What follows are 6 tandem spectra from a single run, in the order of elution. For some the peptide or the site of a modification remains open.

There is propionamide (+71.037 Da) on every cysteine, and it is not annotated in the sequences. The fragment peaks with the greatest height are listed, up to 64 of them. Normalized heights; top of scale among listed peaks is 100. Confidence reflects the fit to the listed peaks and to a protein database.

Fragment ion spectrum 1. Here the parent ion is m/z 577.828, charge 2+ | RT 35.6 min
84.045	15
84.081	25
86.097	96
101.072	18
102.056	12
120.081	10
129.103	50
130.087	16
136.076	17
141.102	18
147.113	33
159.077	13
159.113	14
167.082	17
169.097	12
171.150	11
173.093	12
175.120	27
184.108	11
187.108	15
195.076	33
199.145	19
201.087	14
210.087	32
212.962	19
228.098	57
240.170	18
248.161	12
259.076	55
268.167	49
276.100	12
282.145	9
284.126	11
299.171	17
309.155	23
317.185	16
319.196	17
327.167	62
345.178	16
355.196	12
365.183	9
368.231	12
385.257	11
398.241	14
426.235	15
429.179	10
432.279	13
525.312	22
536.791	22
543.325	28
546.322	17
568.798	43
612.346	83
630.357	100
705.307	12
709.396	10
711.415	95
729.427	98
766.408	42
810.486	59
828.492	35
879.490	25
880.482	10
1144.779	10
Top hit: ASS(-18.01)VVVSGTPIR, 60%; AS(-18.01)SVVVSGTPIR, 10%; ASSVVVSGT(-18.01)PIR, 10%; ASSVVVS(-18.01)GTPIR, 10%
Matched peaks (best match):
84.045	15	unknown
84.081	25	unknown
86.097	96	immonium L/I
101.072	18	unknown
102.056	12	unknown
120.081	10	unknown
129.103	50	unknown
130.087	16	unknown
136.076	17	unknown
141.102	18	int(S(-18.01)V-CO)
147.113	33	unknown
159.077	13	b2
159.113	14	int(VS-CO)
167.082	17	unknown
169.097	12	int(S(-18.01)V)
171.150	11	int(VV-CO)
173.093	12	unknown
175.120	27	y1
184.108	11	unknown
187.108	15	int(VS)
195.076	33	unknown
199.145	19	int(VV)
201.087	14	unknown
210.087	32	b3-H2O
212.962	19	unknown
228.098	57	b3
240.170	18	unknown
248.161	12	unknown
259.076	55	unknown
268.167	49	int(S(-18.01)VV)
276.100	12	unknown
282.145	9	unknown
284.126	11	unknown
299.171	17	a4
309.155	23	b4-H2O
317.185	16	unknown
319.196	17	unknown
327.167	62	b4
345.178	16	int(VSGT)
355.196	12	int(SS(-18.01)VV)
365.183	9	unknown
368.231	12	y3-NH3
385.257	11	y3
398.241	14	a5
426.235	15	b5
429.179	10	unknown
432.279	13	unknown
525.312	22	b6
536.791	22	unknown
543.325	28	y5
546.322	17	unknown
568.798	43	unknown
612.346	83	b7
630.357	100	y6
705.307	12	unknown
709.396	10	unknown
711.415	95	y7-H2O
729.427	98	y7
766.408	42	unknown
810.486	59	y8-H2O
828.492	35	y8
879.490	25	unknown
880.482	10	unknown
1144.779	10	unknown

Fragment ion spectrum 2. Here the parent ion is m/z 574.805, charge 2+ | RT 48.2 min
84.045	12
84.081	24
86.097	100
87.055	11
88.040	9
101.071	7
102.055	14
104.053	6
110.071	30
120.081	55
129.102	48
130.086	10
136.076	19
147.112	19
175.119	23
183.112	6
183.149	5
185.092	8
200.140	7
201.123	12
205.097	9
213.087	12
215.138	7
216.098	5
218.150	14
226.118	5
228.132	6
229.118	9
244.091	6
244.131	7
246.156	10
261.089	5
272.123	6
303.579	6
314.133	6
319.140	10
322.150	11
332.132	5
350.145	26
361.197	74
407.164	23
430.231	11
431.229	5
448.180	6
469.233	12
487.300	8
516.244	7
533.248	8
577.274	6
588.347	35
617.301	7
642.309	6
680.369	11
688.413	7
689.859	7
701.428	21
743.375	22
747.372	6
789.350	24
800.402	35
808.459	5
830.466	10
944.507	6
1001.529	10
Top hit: FGNEITQLAR, 99%
Mods: none
Matched peaks:
84.045	12	immonium E-H2O
84.081	24	unknown
86.097	100	immonium L/I
87.055	11	immonium N
88.040	9	unknown
101.071	7	immonium Q
102.055	14	immonium E
104.053	6	unknown
110.071	30	unknown
120.081	55	immonium F
129.102	48	unknown
130.086	10	unknown
136.076	19	unknown
147.112	19	unknown
175.119	23	y1
183.112	6	unknown
183.149	5	unknown
185.092	8	unknown
200.140	7	unknown
201.123	12	unknown
205.097	9	b2
213.087	12	unknown
215.138	7	unknown
216.098	5	unknown
218.150	14	unknown
226.118	5	unknown
228.132	6	unknown
229.118	9	unknown
244.091	6	unknown
244.131	7	unknown
246.156	10	y2
261.089	5	unknown
272.123	6	unknown
303.579	6	unknown
314.133	6	unknown
319.140	10	b3
322.150	11	unknown
332.132	5	unknown
350.145	26	unknown
361.197	74	unknown
407.164	23	unknown
430.231	11	unknown
431.229	5	unknown
448.180	6	b4
469.233	12	unknown
487.300	8	y4
516.244	7	unknown
533.248	8	unknown
577.274	6	unknown
588.347	35	y5
617.301	7	unknown
642.309	6	unknown
680.369	11	unknown
688.413	7	unknown
689.859	7	unknown
701.428	21	y6
743.375	22	unknown
747.372	6	unknown
789.350	24	unknown
800.402	35	unknown
808.459	5	unknown
830.466	10	y7
944.507	6	y8
1001.529	10	y9

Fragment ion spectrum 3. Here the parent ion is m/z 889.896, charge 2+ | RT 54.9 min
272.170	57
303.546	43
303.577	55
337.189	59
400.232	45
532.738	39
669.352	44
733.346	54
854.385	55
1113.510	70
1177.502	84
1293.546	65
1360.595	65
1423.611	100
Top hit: no confident match

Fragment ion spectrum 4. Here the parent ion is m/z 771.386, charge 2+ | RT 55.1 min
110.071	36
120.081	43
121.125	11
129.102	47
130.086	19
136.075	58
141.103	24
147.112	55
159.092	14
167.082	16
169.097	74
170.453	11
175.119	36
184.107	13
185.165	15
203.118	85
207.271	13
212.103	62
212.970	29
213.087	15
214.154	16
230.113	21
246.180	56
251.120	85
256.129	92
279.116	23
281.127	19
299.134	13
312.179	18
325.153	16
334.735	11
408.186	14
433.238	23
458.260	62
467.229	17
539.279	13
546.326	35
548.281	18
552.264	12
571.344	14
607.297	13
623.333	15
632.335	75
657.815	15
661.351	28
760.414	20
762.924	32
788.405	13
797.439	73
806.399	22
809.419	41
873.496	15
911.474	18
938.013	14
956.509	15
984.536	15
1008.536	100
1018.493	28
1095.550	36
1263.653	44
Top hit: FMPASPNPELPDVK, 99%
Mods: none
Matched peaks:
110.071	36	unknown
120.081	43	immonium F
121.125	11	unknown
129.102	47	y1-H2O
130.086	19	y1-NH3
136.075	58	unknown
141.103	24	unknown
147.112	55	y1
159.092	14	unknown
167.082	16	unknown
169.097	74	unknown
170.453	11	unknown
175.119	36	unknown
184.107	13	unknown
185.165	15	unknown
203.118	85	unknown
207.271	13	unknown
212.103	62	unknown
212.970	29	unknown
213.087	15	unknown
214.154	16	unknown
230.113	21	unknown
246.180	56	y2
251.120	85	a2
256.129	92	int(PAS)
279.116	23	b2
281.127	19	unknown
299.134	13	int(SPN)
312.179	18	unknown
325.153	16	unknown
334.735	11	unknown
408.186	14	unknown
433.238	23	unknown
458.260	62	y4
467.229	17	unknown
539.279	13	y10-H2O++
546.326	35	unknown
548.281	18	y10++
552.264	12	int(PELPD)
571.344	14	y5
607.297	13	unknown
623.333	15	y12-H2O++
632.335	75	y12++
657.815	15	unknown
661.351	28	unknown
760.414	20	unknown
762.924	32	unknown
788.405	13	unknown
797.439	73	y7
806.399	22	unknown
809.419	41	unknown
873.496	15	unknown
911.474	18	y8
938.013	14	unknown
956.509	15	unknown
984.536	15	unknown
1008.536	100	y9
1018.493	28	unknown
1095.550	36	unknown
1263.653	44	y12

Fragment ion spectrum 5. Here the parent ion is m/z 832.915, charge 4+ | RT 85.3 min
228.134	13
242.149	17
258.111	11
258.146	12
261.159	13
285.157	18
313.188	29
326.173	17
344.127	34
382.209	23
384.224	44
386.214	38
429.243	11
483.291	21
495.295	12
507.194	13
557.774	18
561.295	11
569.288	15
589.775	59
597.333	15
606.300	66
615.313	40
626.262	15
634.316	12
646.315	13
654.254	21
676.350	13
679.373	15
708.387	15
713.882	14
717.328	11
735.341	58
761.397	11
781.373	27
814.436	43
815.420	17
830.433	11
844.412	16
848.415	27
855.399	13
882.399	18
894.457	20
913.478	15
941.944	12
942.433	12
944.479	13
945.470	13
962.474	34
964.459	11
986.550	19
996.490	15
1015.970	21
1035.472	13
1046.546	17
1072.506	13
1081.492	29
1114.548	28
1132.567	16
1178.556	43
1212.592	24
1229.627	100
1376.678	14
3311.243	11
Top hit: VVNAVGGVSFLDSVTPMDYFPGLNLEGYPNR isolated at M+1, 90%
Mods: none
Matched peaks:
228.134	13	int(LN)
242.149	17	unknown
258.111	11	unknown
258.146	12	unknown
261.159	13	int(FL)
285.157	18	int(VNA)
313.188	29	b3
326.173	17	unknown
344.127	34	int(PMD)
382.209	23	int(PGLN)
384.224	44	b4
386.214	38	y3
429.243	11	unknown
483.291	21	b5
495.295	12	int(PGLNL)
507.194	13	int(PMDY)
557.774	18	unknown
561.295	11	unknown
569.288	15	unknown
589.775	59	unknown
597.333	15	b7
606.300	66	y5
615.313	40	y11++
626.262	15	unknown
634.316	12	unknown
646.315	13	unknown
654.254	21	int(PMDYF)
676.350	13	unknown
679.373	15	b8-NH3
708.387	15	unknown
713.882	14	unknown
717.328	11	y6-H2O
735.341	58	y6
761.397	11	unknown
781.373	27	unknown
814.436	43	unknown
815.420	17	unknown
830.433	11	unknown
844.412	16	unknown
848.415	27	y7
855.399	13	unknown
882.399	18	unknown
894.457	20	unknown
913.478	15	b10-NH3
941.944	12	y16++
942.433	12	unknown
944.479	13	unknown
945.470	13	unknown
962.474	34	y8
964.459	11	unknown
986.550	19	unknown
996.490	15	unknown
1015.970	21	unknown
1035.472	13	unknown
1046.546	17	unknown
1072.506	13	unknown
1081.492	29	unknown
1114.548	28	y10-H2O
1132.567	16	y10
1178.556	43	unknown
1212.592	24	y11-NH3
1229.627	100	y11
1376.678	14	y12
3311.243	11	unknown

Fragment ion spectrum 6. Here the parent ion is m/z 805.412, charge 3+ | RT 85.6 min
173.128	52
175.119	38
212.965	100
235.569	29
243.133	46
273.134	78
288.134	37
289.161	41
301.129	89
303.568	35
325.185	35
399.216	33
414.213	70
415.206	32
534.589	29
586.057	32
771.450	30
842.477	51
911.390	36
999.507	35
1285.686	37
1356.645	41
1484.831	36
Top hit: NWLLFACHATNEVAQLIQGGR isolated at M+2, 85%; NWLLFACHATN(+0.98)EVAQLIQGGR isolated at M+1, 5%
Mods: only the fixed ones
Matched peaks (best match):
173.128	52	unknown
175.119	38	y1
212.965	100	unknown
235.569	29	unknown
243.133	46	unknown
273.134	78	a2
288.134	37	unknown
289.161	41	y3
301.129	89	b2
303.568	35	unknown
325.185	35	unknown
399.216	33	unknown
414.213	70	b3
415.206	32	unknown
534.589	29	unknown
586.057	32	unknown
771.450	30	y7
842.477	51	y8
911.390	36	unknown
999.507	35	unknown
1285.686	37	y12
1356.645	41	unknown
1484.831	36	unknown

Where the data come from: Organism of origin: Bos taurus. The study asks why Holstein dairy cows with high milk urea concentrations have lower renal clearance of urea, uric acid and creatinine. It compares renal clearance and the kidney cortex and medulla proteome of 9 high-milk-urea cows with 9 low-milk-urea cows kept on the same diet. Sample details: strain: German Holstein; material: kidney cortex and medulla; medium: total mixed ration, 15% crude protein. Peptides were generated by digestion with trypsin. Instrument used: Q Exactive HF.